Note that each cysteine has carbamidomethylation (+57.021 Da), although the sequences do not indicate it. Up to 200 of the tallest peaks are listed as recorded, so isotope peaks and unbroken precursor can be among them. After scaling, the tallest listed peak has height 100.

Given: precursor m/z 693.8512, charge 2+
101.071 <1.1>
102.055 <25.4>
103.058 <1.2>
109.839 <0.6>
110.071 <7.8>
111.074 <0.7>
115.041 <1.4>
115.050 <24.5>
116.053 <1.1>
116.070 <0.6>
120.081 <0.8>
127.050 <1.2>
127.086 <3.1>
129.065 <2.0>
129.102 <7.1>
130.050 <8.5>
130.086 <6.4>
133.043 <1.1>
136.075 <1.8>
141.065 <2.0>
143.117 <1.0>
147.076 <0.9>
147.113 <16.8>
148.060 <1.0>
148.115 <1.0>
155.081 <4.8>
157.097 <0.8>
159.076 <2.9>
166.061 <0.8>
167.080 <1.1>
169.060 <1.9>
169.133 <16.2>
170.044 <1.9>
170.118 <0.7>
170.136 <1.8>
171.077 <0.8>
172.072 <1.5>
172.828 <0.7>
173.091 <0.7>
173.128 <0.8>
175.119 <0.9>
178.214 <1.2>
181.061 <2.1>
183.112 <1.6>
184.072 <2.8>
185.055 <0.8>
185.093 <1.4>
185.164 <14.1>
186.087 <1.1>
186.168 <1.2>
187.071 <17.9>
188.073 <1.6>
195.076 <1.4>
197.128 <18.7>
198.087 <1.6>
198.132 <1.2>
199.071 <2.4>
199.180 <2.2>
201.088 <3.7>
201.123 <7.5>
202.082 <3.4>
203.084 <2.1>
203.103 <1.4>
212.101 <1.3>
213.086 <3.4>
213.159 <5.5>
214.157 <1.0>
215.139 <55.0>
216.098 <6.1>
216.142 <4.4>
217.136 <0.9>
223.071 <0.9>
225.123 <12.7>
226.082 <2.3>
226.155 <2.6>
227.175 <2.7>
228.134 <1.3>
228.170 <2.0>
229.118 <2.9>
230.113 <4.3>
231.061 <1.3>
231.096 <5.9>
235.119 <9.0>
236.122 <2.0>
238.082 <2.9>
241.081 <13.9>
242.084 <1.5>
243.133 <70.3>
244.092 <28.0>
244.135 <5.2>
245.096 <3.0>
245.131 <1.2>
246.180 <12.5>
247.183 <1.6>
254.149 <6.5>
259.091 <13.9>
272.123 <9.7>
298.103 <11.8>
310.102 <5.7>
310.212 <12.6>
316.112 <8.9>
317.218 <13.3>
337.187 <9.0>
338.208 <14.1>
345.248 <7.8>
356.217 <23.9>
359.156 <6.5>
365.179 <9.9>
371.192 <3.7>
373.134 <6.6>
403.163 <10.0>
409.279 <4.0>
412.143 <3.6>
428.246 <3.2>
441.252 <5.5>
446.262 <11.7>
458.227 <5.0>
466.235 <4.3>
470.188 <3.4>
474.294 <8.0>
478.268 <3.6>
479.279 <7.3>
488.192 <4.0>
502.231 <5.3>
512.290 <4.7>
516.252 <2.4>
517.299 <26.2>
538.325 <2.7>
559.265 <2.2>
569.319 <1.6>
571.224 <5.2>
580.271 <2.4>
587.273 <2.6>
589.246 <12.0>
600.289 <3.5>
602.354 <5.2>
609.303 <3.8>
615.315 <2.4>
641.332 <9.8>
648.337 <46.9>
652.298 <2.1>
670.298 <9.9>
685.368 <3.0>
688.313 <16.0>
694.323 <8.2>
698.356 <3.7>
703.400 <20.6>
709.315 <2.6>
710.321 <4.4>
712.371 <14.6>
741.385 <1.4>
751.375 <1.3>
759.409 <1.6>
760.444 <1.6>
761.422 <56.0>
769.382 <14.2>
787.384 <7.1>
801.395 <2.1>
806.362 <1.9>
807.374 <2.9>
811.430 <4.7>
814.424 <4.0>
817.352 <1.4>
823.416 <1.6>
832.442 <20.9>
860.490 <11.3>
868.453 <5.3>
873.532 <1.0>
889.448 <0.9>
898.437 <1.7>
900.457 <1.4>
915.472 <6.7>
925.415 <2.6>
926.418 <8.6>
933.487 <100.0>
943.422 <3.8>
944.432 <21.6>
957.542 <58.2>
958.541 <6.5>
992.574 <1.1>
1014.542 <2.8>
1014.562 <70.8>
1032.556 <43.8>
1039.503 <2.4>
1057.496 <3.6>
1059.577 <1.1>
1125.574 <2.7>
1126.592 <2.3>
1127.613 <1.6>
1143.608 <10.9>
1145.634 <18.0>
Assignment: GGEEGPVLMAEAVK, 99%
Modifications: none
Molecular formula: C59H99N15O21S
Share of listed intensity explained: 37%
Bond coverage: 12 of 13
Measured neutral mass: 1385.688 Da
Labelled peaks:
102.055 imm E
103.058 imm E iso1
115.050 b2
116.053 b2 iso1
129.102 y1-H2O
130.086 y1-NH3
147.113 y1
148.115 y1 iso1
216.098 a3
226.082 b3-H2O
228.170 y2-H2O
244.092 b3
245.096 b3 iso1
246.180 y2
247.183 y2 iso1
254.149 int. GPV
272.123 int. AEA
298.103 int. GEE-H2O
310.212 int. PVL
316.112 int. GEE
317.218 y3
371.192 int. AEAV
373.134 b4
403.163 int. MAEA
412.143 b5-H2O
428.246 y4-H2O
441.252 int. PVLM
446.262 y4
479.279 y9^2+
512.290 int. PVLMA
517.299 y5
641.332 int. PVLMAE
648.337 y6
761.422 y7
860.490 y8
957.542 y9
958.541 y9 iso1
1014.562 y10
1143.608 y11

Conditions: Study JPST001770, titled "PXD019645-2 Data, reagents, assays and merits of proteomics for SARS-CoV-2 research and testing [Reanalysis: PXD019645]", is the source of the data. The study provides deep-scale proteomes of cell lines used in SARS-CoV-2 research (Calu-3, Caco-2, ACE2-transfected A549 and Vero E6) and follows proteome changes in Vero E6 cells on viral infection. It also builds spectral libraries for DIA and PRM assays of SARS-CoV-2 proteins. The protease here was trypsin. Analysis was carried out on Orbitrap Fusion Lumos.